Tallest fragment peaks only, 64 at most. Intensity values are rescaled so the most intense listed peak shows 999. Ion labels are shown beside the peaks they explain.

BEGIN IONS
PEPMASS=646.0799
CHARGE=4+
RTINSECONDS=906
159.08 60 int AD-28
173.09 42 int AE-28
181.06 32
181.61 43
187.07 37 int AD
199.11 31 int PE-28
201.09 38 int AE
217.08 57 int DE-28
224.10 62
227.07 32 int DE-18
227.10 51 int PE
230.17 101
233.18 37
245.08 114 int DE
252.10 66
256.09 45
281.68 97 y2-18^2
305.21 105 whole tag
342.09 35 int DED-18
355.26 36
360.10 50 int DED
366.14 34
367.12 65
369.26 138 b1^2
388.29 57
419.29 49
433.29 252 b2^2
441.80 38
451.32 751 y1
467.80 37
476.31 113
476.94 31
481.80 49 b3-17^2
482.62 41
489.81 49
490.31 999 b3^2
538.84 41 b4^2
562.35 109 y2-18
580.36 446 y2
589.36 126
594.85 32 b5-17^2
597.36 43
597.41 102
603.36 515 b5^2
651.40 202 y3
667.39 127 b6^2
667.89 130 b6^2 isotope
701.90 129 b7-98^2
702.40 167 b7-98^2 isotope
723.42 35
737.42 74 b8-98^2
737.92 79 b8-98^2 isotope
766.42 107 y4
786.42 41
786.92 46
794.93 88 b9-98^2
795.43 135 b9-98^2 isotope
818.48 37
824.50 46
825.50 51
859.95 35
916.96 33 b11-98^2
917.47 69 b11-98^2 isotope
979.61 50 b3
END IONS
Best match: (+304.21)-K(+304.21)QNPEQS(+79.97)ADEDAEK(+304.21) (very high)
Modified residues: a TMTpro tag on the N-terminus, a TMTpro tag on K1, phosphorylation on S7 and a TMTpro tag on K14
Elemental formula: C87[13C]21H177N22[15N]6O41P
Monoisotopic mass: 2580.2890 Da
Termini: one end was not made by the enzyme
Residues whose order the peaks leave open: S7-E10

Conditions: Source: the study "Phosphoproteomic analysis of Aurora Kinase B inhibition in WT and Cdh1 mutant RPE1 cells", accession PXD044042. This one is from Homo sapiens. The peptides result from digestion with trypsin. For these measurements the instrument was Orbitrap Eclipse and fragmentation was done by HCD.